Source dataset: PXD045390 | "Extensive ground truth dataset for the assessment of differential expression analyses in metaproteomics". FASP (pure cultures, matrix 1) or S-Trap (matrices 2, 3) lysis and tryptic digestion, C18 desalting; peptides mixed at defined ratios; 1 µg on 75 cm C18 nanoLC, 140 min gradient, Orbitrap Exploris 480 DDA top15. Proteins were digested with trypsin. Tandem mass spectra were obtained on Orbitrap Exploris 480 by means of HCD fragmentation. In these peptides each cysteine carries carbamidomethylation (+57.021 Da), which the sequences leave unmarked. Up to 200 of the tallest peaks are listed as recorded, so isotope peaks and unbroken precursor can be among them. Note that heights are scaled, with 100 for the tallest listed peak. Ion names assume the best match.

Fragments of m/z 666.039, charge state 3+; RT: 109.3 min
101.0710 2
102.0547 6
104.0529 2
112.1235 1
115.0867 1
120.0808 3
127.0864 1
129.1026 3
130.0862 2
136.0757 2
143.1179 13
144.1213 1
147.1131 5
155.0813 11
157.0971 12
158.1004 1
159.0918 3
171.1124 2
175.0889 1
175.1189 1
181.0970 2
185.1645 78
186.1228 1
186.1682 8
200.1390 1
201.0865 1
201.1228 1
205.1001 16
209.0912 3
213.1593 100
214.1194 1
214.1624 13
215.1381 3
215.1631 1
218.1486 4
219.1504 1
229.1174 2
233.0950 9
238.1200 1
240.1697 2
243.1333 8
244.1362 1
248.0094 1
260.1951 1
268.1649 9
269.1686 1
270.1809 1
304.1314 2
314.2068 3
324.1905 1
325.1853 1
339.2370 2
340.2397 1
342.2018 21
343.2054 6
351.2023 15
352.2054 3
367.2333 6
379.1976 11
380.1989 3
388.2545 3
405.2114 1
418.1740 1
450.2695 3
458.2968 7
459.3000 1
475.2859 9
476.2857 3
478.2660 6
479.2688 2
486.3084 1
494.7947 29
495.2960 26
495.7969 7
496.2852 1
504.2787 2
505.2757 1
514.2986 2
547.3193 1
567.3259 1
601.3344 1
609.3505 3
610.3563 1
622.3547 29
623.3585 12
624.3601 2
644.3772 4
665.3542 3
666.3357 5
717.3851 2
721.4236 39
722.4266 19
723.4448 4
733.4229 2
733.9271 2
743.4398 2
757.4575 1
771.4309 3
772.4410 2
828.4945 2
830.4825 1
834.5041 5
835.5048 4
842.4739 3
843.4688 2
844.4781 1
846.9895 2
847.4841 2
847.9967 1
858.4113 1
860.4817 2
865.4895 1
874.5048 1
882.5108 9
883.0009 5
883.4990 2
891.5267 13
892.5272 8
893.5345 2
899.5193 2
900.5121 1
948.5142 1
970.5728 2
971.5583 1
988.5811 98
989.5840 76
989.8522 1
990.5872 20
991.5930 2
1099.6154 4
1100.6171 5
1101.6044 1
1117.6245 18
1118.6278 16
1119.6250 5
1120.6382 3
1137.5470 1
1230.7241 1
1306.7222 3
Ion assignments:
  205.1001 a(2)
  882.5108 y(16)++
  233.0950 b(2)
  458.2968 y(4)
  102.0547 immonium E
  147.1131 y(1)
  644.3772 y(5)
  129.1026 y(1)-H2O
  159.0918 immonium W
  450.2695 y(8)++
  846.9895 y(15)++
  733.4229 y(13)++
  733.9271 y(13)++ M+1
  304.1314 b(3)
  130.0862 y(1)-NH3
  828.4945 y(7)
  899.5193 y(8)
  847.4841 y(15)++ M+1
  104.0529 immonium M
  260.1951 y(2)
  757.4575 y(6)
  418.1740 b(4)
  459.3000 y(4) M+1
Putative peptide: TMANIERPAIAAIWPTLK [probable]
PTMs: none
Bond coverage: 11 of 17
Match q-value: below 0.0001
Neutral mass: 1995.095 Da
Order taken from the database: T1-M2, E6-I10, P15-T16
Probably mixed in: VLEPGIVFSGLAK (2+, m/z 665.39): b(2) 213.1593, y(2) 218.1486, b(3) 342.2018, y(4) 388.2545, y(5) 475.2859, y(6) 622.3547, y(7) 721.4236, y(8) 834.5041, y(9) 891.5267, y(10) 988.5811, y(11) 1117.6245